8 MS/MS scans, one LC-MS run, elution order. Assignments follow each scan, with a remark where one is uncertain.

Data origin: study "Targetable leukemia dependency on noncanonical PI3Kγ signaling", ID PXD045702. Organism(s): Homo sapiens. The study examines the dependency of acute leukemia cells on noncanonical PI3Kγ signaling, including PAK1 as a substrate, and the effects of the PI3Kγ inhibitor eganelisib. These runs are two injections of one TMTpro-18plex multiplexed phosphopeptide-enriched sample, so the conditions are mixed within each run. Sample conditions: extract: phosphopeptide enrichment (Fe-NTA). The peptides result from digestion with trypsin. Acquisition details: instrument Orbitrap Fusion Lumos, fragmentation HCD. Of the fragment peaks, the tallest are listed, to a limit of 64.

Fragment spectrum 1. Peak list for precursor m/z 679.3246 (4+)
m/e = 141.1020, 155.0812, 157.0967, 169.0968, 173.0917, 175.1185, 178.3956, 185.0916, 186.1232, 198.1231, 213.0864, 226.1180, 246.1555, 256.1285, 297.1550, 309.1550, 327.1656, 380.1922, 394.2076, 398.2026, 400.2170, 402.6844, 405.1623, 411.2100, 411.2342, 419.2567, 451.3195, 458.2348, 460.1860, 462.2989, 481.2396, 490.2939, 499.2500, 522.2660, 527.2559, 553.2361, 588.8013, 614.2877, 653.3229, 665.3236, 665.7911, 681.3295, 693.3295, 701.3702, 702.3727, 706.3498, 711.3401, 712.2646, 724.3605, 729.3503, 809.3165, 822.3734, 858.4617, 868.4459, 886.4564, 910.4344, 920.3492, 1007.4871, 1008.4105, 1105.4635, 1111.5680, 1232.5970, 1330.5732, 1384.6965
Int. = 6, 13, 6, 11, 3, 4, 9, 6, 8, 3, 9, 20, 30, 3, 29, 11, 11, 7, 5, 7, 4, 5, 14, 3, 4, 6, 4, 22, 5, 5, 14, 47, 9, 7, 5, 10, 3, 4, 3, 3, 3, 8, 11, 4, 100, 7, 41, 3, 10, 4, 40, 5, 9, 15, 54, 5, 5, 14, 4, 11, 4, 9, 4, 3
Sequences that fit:
1. (tmtpro)-GGAPDPSPGATATPGAPAQPSS(ph)PDAR - 0.95
Bonds covered: 13 of 25
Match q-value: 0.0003
Protein's organism: Homo sapiens
Precursor neutral mass: 2713.269 Da
Fragment matches: 702.3727 b5; 886.4564 b7; 490.2939 b3; 711.3401 y7-H3PO4; 809.3165 y7; 246.1555 y2; 297.1550 int. PAQ; 458.2348 y4; 226.1180 int. QP; 868.4459 b7-H2O; 481.2396 int. PAQPS; 1007.4871 y10-H3PO4; 405.1623 y7(2+); 155.0812 int. PG; 169.0968 int. AP; 1105.4635 y10; 327.1656 int. PGAT; 553.2361 y10(2+); 499.2500 int. PGATAT; 213.0864 int. PD; 1232.5970 y13-H3PO4; 858.4617 a7; 398.2026 int. PGATA; 522.2660 int. PGAPAQ; 141.1020 int. AP-CO; 185.0916 int. PS; 157.0967 int. PS-CO; 419.2567 b2; 462.2989 a3; 460.1860 y8-H2O(2+); 527.2559 y5-H3PO4; 910.4344 y9-H3PO4; 920.3492 y8-NH3; 394.2076 int. PAQP; 614.2877 y6-H3PO4; 175.1185 y1; 1330.5732 y13; 1008.4105 y9; 1111.5680 b10; 198.1231 int. QP-CO; 665.7911 y13(2+); 173.0917 int. AT; 1384.6965 b13; 712.2646 y6; 256.1285 int. TPG

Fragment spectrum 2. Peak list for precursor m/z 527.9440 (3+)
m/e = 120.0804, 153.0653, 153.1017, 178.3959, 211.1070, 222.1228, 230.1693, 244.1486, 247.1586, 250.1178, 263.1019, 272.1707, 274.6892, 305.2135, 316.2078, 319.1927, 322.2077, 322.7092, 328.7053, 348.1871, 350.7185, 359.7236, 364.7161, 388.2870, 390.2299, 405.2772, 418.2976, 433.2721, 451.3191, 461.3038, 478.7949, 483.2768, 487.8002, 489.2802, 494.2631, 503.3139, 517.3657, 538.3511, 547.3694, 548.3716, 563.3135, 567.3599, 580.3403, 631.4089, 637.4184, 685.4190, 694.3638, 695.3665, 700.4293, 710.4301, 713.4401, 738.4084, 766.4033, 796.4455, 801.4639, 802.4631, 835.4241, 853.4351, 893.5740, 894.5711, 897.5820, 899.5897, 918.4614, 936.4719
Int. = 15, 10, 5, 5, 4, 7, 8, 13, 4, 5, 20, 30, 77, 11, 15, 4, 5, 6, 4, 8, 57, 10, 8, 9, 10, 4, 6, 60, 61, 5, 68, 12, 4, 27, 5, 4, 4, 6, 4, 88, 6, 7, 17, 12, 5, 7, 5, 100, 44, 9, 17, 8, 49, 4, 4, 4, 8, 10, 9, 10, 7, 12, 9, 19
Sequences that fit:
1. (tmtpro)-QFDAST(ph)PK(tmtpro) - 0.99
Bonds covered: 7 of 7
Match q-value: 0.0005
Protein's organism: Homo sapiens
Precursor neutral mass: 1580.810 Da
Fragment matches: 695.3665 b3; 548.3716 y2; 274.6892 y2(2+); 451.3191 y1; 433.2721 b1; 766.4033 b4; 263.1019 int. FD; 936.4719 b6-H3PO4; 580.3403 b2; 120.0804 F immonium; 316.2078 y3-H3PO4(2+); 631.4089 y3-H3PO4; 305.2135 whole tag; 853.4351 b5; 359.7236 y4-H3PO4(2+); 835.4241 b5-H2O; 738.4084 a4; 563.3135 b2-NH3; 405.2772 a1

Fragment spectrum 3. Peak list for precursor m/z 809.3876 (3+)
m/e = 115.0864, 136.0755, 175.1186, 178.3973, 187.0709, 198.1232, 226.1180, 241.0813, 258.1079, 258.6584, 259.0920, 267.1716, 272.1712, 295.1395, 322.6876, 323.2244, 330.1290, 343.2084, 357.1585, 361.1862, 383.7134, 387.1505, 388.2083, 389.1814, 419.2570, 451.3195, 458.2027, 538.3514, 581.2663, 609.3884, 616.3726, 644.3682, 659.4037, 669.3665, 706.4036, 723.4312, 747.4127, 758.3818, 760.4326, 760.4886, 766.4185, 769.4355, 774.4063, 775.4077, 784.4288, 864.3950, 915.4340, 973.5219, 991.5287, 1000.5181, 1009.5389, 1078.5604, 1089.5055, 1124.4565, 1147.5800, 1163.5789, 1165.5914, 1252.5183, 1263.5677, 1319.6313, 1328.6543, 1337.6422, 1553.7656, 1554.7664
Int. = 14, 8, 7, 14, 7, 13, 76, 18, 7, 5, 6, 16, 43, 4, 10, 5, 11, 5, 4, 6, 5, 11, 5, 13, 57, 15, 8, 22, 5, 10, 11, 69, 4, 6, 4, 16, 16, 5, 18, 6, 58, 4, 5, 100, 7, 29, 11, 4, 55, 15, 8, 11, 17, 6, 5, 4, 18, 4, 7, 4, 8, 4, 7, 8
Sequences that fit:
1. (tmtpro)-NPQMPQYSSPQPGSALS(ph)PR - 0.90
2. (tmtpro)-NPQMPQYSSPQPGS(ph)ALSPR - 0.05
Bonds covered: 9 of 18
Protein's organism: Homo sapiens
Precursor neutral mass: 2425.141 Da
Fragment matches (first sequence): 775.4077 b4; 226.1180 int. PQ; 644.3682 b3; 766.4185 y8-H3PO4; 419.2570 b1; 991.5287 y10-H3PO4; 272.1712 y2; 864.3950 y8; 1165.5914 y12-H3PO4; 1089.5055 y10; 747.4127 a4; 1000.5181 b6; 198.1232 int. PQ-CO; 389.1814 int. PQY; 1078.5604 y11-H3PO4; 616.3726 a3; 136.0755 Y immonium; 1554.7664 y15-H3PO4 M+1; 1328.6543 y13-H3PO4; 175.1186 y1; 1553.7656 y15-H3PO4; 1263.5677 y12; 669.3665 y7-H3PO4; 758.3818 b4-NH3; 383.7134 y8-H3PO4(2+); 1319.6313 b9-H2O; 357.1585 int. PQM; 1337.6422 b9; 1163.5789 b7

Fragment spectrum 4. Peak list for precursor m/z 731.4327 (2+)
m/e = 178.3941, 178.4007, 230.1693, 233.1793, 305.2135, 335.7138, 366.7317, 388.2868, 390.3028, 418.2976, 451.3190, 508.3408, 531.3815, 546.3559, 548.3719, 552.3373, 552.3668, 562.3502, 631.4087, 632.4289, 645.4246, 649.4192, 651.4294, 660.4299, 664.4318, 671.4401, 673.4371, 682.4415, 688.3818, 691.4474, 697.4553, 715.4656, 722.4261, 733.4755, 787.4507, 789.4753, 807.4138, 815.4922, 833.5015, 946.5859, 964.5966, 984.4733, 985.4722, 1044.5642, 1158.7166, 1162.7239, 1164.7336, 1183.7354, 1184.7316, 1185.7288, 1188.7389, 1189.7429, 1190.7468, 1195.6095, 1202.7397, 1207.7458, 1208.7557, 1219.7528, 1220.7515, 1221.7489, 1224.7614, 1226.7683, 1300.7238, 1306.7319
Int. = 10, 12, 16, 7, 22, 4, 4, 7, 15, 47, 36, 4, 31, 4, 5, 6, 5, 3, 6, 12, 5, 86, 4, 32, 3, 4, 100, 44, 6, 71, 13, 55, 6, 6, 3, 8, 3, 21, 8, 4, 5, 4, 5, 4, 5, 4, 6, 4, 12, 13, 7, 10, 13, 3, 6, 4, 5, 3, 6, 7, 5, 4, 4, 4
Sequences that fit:
1. (tmtpro)-IITT(ph)PTK(tmtpro) - 0.99
Bonds covered: 6 of 6
Protein's organism: Homo sapiens
Precursor neutral mass: 1460.851 Da
Fragment matches: 649.4192 y3; 715.4656 b4-H3PO4; 418.2976 b1; 682.4415 parent-H3PO4(2+); 451.3190 y1; 531.3815 b2; 305.2135 whole tag; 390.3028 a1; 632.4289 b3; 833.5015 y5-H3PO4; 722.4261 parent-H2O(2+); 631.4087 y3-H2O; 552.3668 y2; 366.7317 y4-H3PO4(2+); 1044.5642 y6; 946.5859 y6-H3PO4

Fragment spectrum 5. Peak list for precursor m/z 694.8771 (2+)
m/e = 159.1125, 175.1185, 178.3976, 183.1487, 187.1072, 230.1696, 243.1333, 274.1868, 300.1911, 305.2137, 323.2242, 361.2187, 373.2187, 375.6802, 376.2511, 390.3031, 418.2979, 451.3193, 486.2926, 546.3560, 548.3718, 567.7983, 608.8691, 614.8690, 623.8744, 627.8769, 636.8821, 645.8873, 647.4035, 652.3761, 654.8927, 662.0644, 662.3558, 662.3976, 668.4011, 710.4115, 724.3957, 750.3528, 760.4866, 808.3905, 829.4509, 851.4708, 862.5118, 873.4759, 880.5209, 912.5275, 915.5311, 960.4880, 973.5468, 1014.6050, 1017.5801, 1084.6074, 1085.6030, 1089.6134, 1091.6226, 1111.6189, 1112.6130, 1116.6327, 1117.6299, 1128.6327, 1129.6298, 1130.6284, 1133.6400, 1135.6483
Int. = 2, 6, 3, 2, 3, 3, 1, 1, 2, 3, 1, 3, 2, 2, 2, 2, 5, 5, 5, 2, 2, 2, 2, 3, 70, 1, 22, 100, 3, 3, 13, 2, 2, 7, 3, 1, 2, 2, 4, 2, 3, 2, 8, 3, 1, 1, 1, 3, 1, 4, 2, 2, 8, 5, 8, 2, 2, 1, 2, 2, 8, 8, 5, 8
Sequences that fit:
1. (tmtpro)-IQTLTS(ph)SVR - 0.65
2. (tmtpro)-IQTLT(ph)SSVR - 0.30
Protein's organism: Homo sapiens
Precursor neutral mass: 1387.740 Da
Fragment matches (first sequence): 645.8873 parent-H3PO4(2+); 175.1185 y1; 418.2979 b1; 760.4866 b4; 873.4759 y8-H3PO4; 361.2187 y3; 305.2137 whole tag; 647.4035 b3; 546.3560 b2; 390.3031 a1; 1017.5801 b7-H3PO4; 274.1868 y2

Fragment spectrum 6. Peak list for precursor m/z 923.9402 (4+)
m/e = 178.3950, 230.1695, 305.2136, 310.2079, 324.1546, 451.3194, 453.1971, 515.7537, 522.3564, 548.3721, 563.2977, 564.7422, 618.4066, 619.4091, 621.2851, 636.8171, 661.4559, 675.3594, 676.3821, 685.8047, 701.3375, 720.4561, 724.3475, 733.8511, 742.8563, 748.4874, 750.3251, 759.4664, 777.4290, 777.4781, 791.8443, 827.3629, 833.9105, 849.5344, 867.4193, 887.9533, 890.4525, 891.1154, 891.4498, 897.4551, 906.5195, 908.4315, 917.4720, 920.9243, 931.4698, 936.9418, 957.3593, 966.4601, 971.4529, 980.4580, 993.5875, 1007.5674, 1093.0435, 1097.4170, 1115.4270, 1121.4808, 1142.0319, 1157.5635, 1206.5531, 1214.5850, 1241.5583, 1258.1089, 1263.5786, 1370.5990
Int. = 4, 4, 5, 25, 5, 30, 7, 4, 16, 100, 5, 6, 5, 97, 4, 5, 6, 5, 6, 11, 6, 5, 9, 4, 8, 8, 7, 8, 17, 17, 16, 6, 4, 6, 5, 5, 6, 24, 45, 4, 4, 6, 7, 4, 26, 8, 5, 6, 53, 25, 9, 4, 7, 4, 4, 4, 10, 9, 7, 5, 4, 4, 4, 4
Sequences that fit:
1. (tmtpro)-SS(ph)FNVSDVARPEAAGSPPEEGGC(cam)TEGTPAK(tmtpro) - 0.45
2. (tmtpro)-S(ph)SFNVSDVARPEAAGSPPEEGGC(cam)TEGTPAK(tmtpro) - 0.30
3. (tmtpro)-SSFNVS(ph)DVARPEAAGSPPEEGGC(cam)TEGTPAK(tmtpro) - 0.20
Protein's organism: Homo sapiens
Precursor neutral mass: 3691.732 Da
Fragment matches (first sequence): 619.4091 y3; 971.4529 b16-H2O(2+); 451.3194 y1; 931.4698 b16-H3PO4(2+); 310.2079 y3(2+); 980.4580 b16(2+); 777.4781 y5; 522.3564 y2; 1142.0319 b19(2+); 724.3475 b10(2+); 1157.5635 b20-H3PO4(2+); 759.4664 y5-H2O; 936.9418 b15(2+); 453.1971 int. PPEE; 1093.0435 b19-H3PO4(2+); 1206.5531 b20(2+); 908.4315 b14(2+); 720.4561 y4; 1214.5850 b22-H3PO4(2+); 324.1546 int. PPE; 305.2136 whole tag; 867.4193 y14(2+); 887.9533 b15-H3PO4(2+); 675.3594 b10-H3PO4(2+); 1121.4808 b7; 906.5195 y6; 1263.5786 b22(2+); 1007.5674 y7

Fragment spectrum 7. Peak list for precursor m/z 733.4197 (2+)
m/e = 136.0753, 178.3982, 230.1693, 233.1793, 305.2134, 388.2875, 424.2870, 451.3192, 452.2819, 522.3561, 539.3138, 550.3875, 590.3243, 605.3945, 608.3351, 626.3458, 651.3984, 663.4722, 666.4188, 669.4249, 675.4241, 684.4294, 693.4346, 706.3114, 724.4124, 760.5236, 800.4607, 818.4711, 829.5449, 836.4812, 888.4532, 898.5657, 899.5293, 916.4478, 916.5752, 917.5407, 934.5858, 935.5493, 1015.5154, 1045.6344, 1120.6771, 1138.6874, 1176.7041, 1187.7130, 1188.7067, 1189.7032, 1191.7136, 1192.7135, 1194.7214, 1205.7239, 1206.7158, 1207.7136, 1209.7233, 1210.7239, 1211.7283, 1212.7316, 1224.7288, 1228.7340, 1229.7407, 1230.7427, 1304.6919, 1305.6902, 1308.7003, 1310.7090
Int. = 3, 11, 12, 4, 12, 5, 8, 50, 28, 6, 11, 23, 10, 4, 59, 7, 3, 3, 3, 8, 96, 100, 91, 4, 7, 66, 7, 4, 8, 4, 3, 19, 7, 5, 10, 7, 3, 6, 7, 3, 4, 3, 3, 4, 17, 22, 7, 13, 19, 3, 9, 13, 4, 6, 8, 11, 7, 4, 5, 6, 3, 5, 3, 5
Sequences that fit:
1. (tmtpro)-FSS(ph)PIVK(tmtpro) - 0.99
Bonds covered: 6 of 6
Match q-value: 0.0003
Protein's organism: Homo sapiens
Precursor neutral mass: 1464.825 Da
Fragment matches: 684.4294 parent-H3PO4(2+); 760.5236 y4; 608.3351 b3-H3PO4; 451.3192 y1; 452.2819 b1; 550.3875 y2; 305.2134 whole tag; 539.3138 b2; 916.5752 y6-H3PO4; 424.2870 a1; 829.5449 y5-H3PO4; 1015.5154 b6; 917.5407 b6-H3PO4; 724.4124 parent-H2O(2+); 916.4478 b5; 818.4711 b5-H3PO4; 706.3114 b3; 888.4532 a5; 663.4722 y3

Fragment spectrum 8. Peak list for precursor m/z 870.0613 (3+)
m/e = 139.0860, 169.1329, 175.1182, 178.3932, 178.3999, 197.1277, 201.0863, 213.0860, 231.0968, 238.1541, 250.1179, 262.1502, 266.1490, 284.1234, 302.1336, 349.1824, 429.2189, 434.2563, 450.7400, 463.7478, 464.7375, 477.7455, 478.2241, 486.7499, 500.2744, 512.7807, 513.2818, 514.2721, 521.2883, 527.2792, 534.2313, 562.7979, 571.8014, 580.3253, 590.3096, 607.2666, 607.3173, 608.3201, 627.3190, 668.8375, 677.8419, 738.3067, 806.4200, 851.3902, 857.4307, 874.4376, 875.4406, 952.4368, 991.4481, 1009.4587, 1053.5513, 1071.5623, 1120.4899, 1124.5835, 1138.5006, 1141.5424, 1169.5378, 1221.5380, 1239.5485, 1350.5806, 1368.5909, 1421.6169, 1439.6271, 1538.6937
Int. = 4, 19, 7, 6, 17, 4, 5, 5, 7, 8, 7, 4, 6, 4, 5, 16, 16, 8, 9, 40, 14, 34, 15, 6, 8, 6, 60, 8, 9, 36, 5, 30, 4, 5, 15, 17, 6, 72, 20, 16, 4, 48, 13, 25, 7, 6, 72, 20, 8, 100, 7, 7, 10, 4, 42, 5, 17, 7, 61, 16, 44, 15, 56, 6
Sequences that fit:
1. (tmtpro)-ESSPTS(ph)PVAETEGTIMEESSR - 0.98
Bonds covered: 18 of 20
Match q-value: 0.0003
Protein's organism: Homo sapiens
Precursor neutral mass: 2607.162 Da
Fragment matches: 1009.4587 y9; 608.3201 b3; 875.4406 b6-H3PO4; 1239.5485 y11; 1439.6271 y13; 738.3067 y6; 1368.5909 y12; 1138.5006 y10; 851.3902 y7; 952.4368 y8; 169.1329 int. PV-CO; 607.2666 y5; 1169.5378 b8; 349.1824 y3; 1350.5806 y12-H2O; 1421.6169 y13-H2O; 590.3096 b3-H2O; 478.2241 y4; 806.4200 b5; 1120.4899 y10-H2O; 521.2883 b2; 434.2563 b1; 991.4481 y9-H2O; 231.0968 int. ET; 175.1182 y1; 1221.5380 y11-H2O; 1071.5623 b8-H3PO4; 1538.6937 y14; 580.3253 a3; 201.0863 int. AE; 1141.5424 a8; 213.0860 int. ET-H2O; 302.1336 int. AET; 284.1234 int. AET-H2O; 197.1277 int. PV; 262.1502 y2